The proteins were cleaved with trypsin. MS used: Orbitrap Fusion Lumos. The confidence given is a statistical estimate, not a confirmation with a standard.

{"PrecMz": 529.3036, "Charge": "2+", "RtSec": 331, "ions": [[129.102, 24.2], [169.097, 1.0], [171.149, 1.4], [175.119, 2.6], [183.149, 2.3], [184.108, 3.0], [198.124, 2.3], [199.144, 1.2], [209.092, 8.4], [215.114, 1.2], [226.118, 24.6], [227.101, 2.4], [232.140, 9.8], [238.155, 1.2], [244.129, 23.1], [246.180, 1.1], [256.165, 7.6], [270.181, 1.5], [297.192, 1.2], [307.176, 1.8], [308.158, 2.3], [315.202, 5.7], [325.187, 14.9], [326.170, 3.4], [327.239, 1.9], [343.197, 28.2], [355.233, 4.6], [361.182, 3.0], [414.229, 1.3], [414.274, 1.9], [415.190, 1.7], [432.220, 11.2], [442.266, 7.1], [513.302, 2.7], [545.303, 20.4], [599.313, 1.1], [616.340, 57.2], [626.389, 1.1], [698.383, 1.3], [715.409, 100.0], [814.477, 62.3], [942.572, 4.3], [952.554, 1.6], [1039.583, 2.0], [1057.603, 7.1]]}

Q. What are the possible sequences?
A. DKVVALAEGR (0.99)

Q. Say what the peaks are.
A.
mz,ion
171.15,internal-VV-CO
175.12,y1
199.14,internal-VV
215.11,y2-NH3
226.12,b2-H2O
227.10,b2-NH3
232.14,y2
244.13,b2
256.17,internal-ALA
270.18,internal-VVA
315.20,a3
325.19,b3-H2O
326.17,b3-NH3
327.24,internal-KVV
343.20,b3
355.23,internal-VALA
361.18,y3
414.27,a4
415.19,y4-NH3
432.22,y4
442.27,b4
513.30,b5
545.30,y5
599.31,y6-NH3
616.34,y6
626.39,b6
698.38,y7-NH3
715.41,y7
814.48,y8
942.57,y9
1057.60,parent

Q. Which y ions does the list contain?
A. y1, y2, y3, y4, y5, y6, y7, y8 and y9.

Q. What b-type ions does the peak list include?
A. b2, b3, b4, b5 and b6.